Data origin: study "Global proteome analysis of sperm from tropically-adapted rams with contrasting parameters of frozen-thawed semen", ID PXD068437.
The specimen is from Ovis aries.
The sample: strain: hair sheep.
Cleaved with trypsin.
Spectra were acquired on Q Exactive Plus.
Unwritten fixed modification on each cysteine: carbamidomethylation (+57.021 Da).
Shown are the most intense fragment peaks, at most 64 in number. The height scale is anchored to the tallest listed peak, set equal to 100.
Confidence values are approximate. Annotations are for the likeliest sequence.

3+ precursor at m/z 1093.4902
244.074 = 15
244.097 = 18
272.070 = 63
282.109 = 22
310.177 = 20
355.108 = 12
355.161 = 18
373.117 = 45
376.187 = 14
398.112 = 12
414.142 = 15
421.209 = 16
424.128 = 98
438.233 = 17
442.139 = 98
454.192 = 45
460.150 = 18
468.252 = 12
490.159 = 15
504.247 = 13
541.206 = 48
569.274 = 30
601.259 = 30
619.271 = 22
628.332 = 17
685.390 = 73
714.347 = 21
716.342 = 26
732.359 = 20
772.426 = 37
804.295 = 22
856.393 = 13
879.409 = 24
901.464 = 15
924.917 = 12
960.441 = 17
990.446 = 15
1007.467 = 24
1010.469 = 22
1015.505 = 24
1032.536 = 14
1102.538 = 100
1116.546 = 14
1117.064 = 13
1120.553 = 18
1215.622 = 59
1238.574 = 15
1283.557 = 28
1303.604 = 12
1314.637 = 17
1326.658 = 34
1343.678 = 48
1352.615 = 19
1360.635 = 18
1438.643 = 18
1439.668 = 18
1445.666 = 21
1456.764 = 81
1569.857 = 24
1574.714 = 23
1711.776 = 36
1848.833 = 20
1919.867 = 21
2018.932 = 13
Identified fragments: 310.177 [y2], 438.233 [y3], 569.274 [y4], 716.342 [y5], 879.409 [y6], 1007.467 [y7], 1120.553 [y8], 1314.637 [y10], 1445.666 [y11], 1574.714 [y12], 1711.776 [y13], 856.393 [y13^2], 1848.833 [y14], 924.917 [y14^2], 1919.867 [y15], 960.441 [y15^2], 2018.932 [y16], 1303.604 [y21^2], 1360.635 [y22^2], 272.070 [b2], 373.117 [b3], 460.150 [b4], 804.295 [b7], 421.209 [y3-NH3], 990.446 [y7-NH3], 355.108 [b3-H2O], 442.139 [b4-H2O], 541.206 [b5-H2O], 244.074 [a2], 490.159 [internal NMED]
Peptide candidates:
1. (pyro)-QCTSVNMEDLVVAHHEMGHIQYFMQYK, probability 99%
Backbone bonds with an ion: 20 of 26 | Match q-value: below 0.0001 | Precursor neutral mass: 3277.449 Da | Residues whose order the peaks leave open: Q1-C2, E8-V11, G18-H19, Y26-K27